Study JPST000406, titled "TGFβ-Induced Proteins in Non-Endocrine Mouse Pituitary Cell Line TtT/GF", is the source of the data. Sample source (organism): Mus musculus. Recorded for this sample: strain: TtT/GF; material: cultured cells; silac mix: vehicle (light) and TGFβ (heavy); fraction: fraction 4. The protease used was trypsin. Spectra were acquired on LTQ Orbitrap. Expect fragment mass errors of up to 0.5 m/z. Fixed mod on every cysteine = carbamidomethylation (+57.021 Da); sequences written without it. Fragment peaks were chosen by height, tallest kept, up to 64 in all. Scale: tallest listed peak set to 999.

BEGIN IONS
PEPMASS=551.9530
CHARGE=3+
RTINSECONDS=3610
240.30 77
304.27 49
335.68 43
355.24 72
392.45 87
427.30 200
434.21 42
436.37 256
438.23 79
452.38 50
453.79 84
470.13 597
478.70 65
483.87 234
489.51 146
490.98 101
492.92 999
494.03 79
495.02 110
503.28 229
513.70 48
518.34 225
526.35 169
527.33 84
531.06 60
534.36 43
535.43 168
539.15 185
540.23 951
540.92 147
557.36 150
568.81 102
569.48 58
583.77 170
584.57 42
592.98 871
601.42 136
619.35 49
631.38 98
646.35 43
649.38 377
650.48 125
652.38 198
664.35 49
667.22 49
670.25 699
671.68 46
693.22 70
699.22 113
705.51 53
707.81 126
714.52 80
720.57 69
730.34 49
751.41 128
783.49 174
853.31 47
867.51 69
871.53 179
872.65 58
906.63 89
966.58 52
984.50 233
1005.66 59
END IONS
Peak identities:
mz,ion
492.92,b9++
540.23,b10-H2O++ or y5-NH3
592.98,b11++
670.25,y6
470.13,y4
436.37,b8++
483.87,b9-H2O++
984.50,b9
503.28,y14+++
652.38,y6-H2O
871.53,b8
783.49,y7
557.36,y5
751.41,b14++
707.81,b13++
392.45,y7++
240.30,y2
355.24,y3
872.65,b8 isotope
966.58,b9-H2O
335.68,y6++
ID: FHTEALTALLSDDSK(+6.02)
Match confidence: confident, 99%
Modified residues: a heavy SILAC label on K15
Matched intensity: 61%
Cleavages seen: 8 of 14
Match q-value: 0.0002
Protein match: Eukaryotic peptide chain release factor subunit 1 (Etf1, Q8BWY3)
Location: 131-145
Taxon: Mus musculus
Observed mass: 1652.837 Da